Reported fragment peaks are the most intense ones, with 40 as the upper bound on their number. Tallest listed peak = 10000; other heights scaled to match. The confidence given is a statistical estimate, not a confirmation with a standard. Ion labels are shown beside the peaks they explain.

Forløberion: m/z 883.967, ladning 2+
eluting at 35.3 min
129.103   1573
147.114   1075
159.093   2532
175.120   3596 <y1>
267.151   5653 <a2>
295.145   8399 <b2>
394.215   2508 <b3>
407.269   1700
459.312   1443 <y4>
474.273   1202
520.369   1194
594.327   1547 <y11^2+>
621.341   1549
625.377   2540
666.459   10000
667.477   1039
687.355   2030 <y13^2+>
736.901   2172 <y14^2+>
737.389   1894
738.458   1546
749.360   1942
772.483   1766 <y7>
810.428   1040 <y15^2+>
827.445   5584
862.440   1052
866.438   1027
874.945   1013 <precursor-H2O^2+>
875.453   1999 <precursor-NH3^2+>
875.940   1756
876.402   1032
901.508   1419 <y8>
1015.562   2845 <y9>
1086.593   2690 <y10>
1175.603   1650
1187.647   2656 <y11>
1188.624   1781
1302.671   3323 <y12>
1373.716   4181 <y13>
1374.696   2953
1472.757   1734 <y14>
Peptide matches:
- FFVADTANEALEAAK[+14.0157]R, good
Modified residues: methylation on K15 | Elemental formula: C79H123N21O25 | Protein: Succinate--CoA ligase [GDP-forming] subunit beta, mitochondrial (SUCLG2, Q96I99) | Residues: 59-74 | Precursor neutral mass: 1765.919 Da

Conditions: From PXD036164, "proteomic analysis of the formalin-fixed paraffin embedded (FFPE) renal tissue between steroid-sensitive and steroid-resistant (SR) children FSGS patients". Sample source (organism): Homo sapiens. Conditions of this sample: material: kidney biopsy, formalin-fixed paraffin-embedded; clinical group: focal segmental glomerulosclerosis (children). Protease used: trypsin. Measured on Q Exactive HF (HCD).